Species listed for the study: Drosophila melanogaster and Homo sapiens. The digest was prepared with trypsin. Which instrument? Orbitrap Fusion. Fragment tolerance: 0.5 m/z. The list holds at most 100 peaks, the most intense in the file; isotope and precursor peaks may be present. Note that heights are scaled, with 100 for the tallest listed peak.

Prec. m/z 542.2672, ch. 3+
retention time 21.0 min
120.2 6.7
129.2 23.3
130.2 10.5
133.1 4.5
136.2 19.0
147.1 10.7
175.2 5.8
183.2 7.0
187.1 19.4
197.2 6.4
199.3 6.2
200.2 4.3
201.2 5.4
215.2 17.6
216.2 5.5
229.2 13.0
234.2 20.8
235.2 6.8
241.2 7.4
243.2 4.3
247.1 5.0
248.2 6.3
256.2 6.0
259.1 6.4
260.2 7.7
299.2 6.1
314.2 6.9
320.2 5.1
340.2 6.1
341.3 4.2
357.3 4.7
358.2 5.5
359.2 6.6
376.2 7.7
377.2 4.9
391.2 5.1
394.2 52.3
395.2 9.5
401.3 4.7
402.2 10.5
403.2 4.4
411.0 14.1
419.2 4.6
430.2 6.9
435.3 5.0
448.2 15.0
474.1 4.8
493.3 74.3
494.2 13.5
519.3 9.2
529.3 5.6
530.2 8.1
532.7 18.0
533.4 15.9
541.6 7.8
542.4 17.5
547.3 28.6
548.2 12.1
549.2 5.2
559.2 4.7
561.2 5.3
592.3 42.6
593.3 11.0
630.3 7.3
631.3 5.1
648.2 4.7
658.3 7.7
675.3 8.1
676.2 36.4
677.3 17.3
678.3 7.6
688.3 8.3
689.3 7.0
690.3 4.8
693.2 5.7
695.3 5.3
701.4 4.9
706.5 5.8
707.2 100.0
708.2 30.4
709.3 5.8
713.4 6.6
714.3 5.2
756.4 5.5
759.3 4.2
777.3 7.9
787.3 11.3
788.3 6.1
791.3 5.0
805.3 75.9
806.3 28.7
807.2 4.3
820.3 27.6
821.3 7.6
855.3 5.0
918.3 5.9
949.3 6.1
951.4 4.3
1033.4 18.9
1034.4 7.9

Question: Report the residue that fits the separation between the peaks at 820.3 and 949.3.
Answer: The residue matching the gap of 129.0 is glutamate (E), residue mass 129.0.

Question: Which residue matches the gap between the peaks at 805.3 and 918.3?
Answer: Spacing 113.0 -> leucine or isoleucine (L/I), residue mass 113.1.

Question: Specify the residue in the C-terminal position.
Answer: K, lysine.

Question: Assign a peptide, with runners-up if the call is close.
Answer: KFGDVEEIDVVC(cam)SK
Certainty: near certain

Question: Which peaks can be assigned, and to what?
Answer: [(707.2, "y6"), (805.3, "b7"), (493.3, "y4"), (394.2, "y3"), (592.3, "y5"), (676.2, "b6"), (708.2, "y6 M+1"), (806.3, "b7 M+1"), (547.3, "b5"), (820.3, "y7"), (234.2, "y2"), (1033.4, "b9"), (677.3, "b6 M+1"), (448.2, "b4"), (411.0, "y7 2+"), (494.2, "y4 M+1"), (548.2, "b5 M+1"), (593.3, "y5 M+1"), (147.1, "y1"), (395.2, "y3 M+1"), (519.3, "a5"), (530.2, "b5-NH3"), (675.3, "y12 2+"), (1034.4, "b9 M+1"), (376.2, "y3-H2O"), (658.3, "b6-H2O"), (821.3, "y7 M+1"), (430.2, "b4-H2O"), (259.1, "b2-NH3"), (248.2, "a2"), (949.3, "y8"), (918.3, "b8"), (529.3, "b5-H2O")]